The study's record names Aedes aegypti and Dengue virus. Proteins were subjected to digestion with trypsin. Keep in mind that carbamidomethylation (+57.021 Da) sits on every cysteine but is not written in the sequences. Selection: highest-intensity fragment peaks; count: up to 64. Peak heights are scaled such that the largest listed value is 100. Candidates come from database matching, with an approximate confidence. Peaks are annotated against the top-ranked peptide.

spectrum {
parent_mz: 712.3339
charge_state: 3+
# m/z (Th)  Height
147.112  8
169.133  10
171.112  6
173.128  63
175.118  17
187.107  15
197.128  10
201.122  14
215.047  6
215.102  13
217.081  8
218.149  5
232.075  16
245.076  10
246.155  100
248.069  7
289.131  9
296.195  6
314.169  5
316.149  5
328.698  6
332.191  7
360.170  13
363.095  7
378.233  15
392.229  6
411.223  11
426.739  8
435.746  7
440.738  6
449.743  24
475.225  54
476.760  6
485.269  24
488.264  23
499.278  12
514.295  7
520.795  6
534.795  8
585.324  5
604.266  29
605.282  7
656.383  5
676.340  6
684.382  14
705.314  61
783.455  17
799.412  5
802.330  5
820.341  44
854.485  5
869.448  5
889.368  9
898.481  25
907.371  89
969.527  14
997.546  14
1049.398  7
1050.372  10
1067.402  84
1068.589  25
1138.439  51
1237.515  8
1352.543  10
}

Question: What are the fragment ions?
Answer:
ion	m/z
y1	175.118
y2	246.155
y5	475.225
y6	604.266
y7	705.314
y8	820.341
y9	907.371
y10	1067.402
y11	1138.439
y12	1237.515
y13	1352.543
b3	360.170
b4	488.264
b6	684.382
b7	783.455
b7++	392.229
b8	898.481
b8++	449.743
b9	997.546
b9++	499.278
b10	1068.589
b10++	534.795
y8-H2O	802.330
y9-H2O	889.368
y10-H2O	1049.398
y10-NH3	1050.372
b8-H2O++	440.738
internal-PV-CO	169.133
internal-VA	171.112
internal-VD-CO	187.107
internal-PV	197.128
internal-VD	215.102
internal-DT	217.081
internal-AC	232.075
internal-CS	248.069
internal-CK	289.131
internal-PVV	296.195
internal-VVD	314.169
internal-CSD	363.095
internal-PVVD	411.223

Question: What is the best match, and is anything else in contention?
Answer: KACKPVVDVACSDTEGGDAR
Est. probability: 99%
Close rivals: n/a